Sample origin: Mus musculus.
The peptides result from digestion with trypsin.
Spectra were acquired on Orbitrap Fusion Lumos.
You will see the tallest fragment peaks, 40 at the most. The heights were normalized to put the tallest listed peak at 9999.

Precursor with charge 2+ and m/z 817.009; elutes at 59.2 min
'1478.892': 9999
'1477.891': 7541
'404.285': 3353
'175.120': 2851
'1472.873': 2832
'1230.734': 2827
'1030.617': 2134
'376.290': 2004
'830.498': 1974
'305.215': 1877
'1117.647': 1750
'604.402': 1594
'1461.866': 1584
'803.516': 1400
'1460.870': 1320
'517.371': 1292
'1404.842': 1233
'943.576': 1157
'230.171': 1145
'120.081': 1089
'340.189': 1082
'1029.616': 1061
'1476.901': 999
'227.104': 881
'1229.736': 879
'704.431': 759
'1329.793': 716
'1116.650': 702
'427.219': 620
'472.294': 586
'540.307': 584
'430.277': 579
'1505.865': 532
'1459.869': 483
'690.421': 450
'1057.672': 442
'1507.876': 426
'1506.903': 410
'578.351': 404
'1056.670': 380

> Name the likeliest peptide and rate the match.
1) [+304.2071]-VLSPELLFALAR | very high, 99%

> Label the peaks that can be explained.
175.120 y1; 430.277 y4; 803.516 y7; 1029.616 y9; 1116.650 y10; 1229.736 y11; 404.285 b1; 517.371 b2; 604.402 b3; 830.498 b5; 943.576 b6; 1056.670 b7; 376.290 a1; 340.189 internal-PEL; 427.219 internal-LSPE; 120.081 immonium F; 305.215 tag ion; 1057.672 b7 isotope